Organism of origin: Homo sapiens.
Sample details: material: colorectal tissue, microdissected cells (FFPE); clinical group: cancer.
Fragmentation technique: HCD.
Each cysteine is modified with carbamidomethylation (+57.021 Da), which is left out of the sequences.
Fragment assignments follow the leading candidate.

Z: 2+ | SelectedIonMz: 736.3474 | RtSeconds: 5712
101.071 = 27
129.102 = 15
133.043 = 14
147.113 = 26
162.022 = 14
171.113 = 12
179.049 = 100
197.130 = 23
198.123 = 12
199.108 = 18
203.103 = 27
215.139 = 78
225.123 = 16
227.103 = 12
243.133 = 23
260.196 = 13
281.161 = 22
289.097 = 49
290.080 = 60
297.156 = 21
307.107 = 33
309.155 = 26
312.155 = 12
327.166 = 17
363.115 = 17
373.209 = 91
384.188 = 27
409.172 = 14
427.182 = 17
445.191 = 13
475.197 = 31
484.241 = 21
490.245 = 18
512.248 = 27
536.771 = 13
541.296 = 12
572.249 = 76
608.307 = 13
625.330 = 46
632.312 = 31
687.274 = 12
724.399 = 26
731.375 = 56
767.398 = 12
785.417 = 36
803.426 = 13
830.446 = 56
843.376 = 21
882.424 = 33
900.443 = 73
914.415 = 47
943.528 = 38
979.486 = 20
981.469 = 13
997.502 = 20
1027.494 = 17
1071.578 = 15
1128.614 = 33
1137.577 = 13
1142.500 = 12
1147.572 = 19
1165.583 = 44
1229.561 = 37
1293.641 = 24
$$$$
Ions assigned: {"101.071": "imm Q", "133.043": "imm C(cam)", "179.049": "y(1)", "215.139": "a(2)", "225.123": "b(2)-H2O", "243.133": "b(2)", "289.097": "y(2)-H2O", "290.080": "y(2)-NH3", "297.156": "PAQ internal", "307.107": "y(2)", "312.155": "b(3)-H2O", "427.182": "b(4)-H2O", "445.191": "b(4)", "475.197": "y(4)", "490.245": "b(9)-H2O 2+", "572.249": "y(5)", "687.274": "y(6)", "767.398": "b(7)-H2O", "785.417": "b(7)", "843.376": "y(7)", "882.424": "b(8)-H2O", "900.443": "b(8)", "914.415": "y(8)", "979.486": "b(9)-H2O", "997.502": "b(9)", "1027.494": "y(9)", "1147.572": "b(11)-H2O", "1165.583": "b(11)", "1229.561": "y(11)", "1293.641": "b(12)"}
Possible identities: {"ELSDLARDPPAQC": "99%"}
Monoisotopic mass: 1470.6773 Da; Explained intensity: 55%